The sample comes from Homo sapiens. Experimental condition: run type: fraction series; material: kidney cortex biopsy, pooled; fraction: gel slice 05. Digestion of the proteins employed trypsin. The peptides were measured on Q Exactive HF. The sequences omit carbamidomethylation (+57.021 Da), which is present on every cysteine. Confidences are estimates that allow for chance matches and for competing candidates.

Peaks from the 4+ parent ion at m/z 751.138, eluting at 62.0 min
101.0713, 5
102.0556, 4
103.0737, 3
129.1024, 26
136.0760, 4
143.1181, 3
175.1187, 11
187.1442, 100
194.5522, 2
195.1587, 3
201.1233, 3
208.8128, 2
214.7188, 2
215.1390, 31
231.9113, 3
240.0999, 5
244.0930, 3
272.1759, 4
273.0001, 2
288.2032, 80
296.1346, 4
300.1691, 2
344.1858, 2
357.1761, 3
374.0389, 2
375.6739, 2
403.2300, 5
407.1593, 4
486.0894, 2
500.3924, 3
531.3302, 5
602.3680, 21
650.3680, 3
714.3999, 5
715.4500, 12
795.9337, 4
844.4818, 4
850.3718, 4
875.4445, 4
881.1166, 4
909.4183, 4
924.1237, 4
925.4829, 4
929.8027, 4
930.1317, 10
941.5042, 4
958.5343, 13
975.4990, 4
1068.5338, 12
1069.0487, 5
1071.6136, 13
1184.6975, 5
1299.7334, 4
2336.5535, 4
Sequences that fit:
- TLEQTGHVSSENKYQDILNEIAKDIR: 99%
Modified residues: none | Chemical formula: C128H209N37O46 | Explained intensity: 80% | Backbone bonds with an ion: 16 of 25 | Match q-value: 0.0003 | Protein match: Ras GTPase-activating-like protein IQGAP2 (IQGAP2, Q13576) | Location: 1380-1405 | Species: Homo sapiens | Observed mass: 3000.523 Da
Ion assignments: immonium Q at 101.07, immonium E at 102.06, immonium Y at 136.08, y1 at 175.12, a2 at 187.14, b2 at 215.14, internal-EN at 244.09, y2 at 288.20, internal-TGH at 296.13, b3 at 344.19, internal-QDI at 357.18, b7-NH3 2+ at 375.67, y3 at 403.23, internal-YQD at 407.16, y4 at 531.33, y5 at 602.37, y11 2+ at 650.37, y12 2+ at 714.40, y6 at 715.45, y13 2+ at 795.93, y7 at 844.48, b16 2+ at 909.42, y24 3+ at 929.80, y24 3+ isotope at 930.13, y8-NH3 at 941.50, y8 at 958.53, y18 2+ at 1068.53, y9 at 1071.61, y10 at 1184.70, y11 at 1299.73